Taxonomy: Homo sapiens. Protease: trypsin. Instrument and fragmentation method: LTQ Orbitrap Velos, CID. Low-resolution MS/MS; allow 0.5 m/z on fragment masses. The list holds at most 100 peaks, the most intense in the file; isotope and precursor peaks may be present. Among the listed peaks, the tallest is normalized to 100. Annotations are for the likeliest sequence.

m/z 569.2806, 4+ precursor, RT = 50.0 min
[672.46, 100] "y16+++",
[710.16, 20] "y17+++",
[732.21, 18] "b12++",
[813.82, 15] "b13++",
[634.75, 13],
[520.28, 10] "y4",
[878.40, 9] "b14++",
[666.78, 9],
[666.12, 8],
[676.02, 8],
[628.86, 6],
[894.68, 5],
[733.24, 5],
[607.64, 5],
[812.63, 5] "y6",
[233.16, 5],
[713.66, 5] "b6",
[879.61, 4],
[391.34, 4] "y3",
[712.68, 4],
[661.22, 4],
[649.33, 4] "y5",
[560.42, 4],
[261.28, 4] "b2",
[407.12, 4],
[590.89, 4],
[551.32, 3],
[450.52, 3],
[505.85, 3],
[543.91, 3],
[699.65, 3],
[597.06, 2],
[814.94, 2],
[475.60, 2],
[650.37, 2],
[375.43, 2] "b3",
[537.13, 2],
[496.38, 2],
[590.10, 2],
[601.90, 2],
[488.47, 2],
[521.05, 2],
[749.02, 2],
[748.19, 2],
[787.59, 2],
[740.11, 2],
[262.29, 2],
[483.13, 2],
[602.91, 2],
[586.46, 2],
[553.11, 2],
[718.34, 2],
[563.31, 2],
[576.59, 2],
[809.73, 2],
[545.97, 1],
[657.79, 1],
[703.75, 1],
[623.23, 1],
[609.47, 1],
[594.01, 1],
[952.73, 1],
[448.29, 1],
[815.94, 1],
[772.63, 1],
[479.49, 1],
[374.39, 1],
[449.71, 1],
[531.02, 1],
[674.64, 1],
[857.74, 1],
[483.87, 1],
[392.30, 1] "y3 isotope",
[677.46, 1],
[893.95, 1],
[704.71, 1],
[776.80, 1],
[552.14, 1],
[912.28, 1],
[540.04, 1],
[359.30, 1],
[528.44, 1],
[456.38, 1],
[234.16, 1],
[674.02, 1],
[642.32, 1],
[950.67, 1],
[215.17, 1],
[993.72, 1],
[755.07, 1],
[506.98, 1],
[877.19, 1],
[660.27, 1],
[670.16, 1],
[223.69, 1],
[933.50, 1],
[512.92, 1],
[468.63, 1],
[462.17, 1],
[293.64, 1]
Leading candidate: FLNLPQHERDVIYEEESR (firm, 99%)
PTMs: none; Chemical formula: C100H152N28O33; Precursor mass error: -6.3 ppm; Intensity explained: 50%; Bonds covered: 8 of 17; Measured neutral mass: 2273.093 Da